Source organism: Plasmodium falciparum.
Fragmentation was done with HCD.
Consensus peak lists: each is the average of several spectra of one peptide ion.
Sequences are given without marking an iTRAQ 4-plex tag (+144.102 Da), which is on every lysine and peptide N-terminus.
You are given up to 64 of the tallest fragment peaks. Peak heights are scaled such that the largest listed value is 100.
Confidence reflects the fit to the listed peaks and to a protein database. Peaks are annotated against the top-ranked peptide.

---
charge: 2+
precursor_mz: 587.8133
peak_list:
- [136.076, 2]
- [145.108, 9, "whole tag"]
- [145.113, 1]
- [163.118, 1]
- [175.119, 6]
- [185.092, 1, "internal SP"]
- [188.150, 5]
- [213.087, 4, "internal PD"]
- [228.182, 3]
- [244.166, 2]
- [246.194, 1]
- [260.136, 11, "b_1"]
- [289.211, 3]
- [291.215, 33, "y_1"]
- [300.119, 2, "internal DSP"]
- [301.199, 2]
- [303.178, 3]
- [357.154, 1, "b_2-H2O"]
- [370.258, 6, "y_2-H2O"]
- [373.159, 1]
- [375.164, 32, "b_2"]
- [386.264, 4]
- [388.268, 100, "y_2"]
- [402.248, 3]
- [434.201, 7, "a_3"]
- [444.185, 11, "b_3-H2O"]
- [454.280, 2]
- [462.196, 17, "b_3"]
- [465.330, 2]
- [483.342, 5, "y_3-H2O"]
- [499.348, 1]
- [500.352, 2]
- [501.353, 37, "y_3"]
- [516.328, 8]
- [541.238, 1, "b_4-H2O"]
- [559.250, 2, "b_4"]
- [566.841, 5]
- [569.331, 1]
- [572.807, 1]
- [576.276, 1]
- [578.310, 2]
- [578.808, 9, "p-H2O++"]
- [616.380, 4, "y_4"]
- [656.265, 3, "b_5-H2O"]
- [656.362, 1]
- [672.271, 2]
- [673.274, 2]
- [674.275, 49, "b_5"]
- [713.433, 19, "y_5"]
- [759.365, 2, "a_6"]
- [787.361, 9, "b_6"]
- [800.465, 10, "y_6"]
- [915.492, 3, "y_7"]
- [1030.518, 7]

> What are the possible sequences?
DDSPDLPK
Posterior probability: 99%

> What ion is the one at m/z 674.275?
m/z 674.275 is identified as b_5, representing the first 5 residues (DDSPD), charge 1+.

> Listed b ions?
b1, b2, b3, b4, b5 and b6.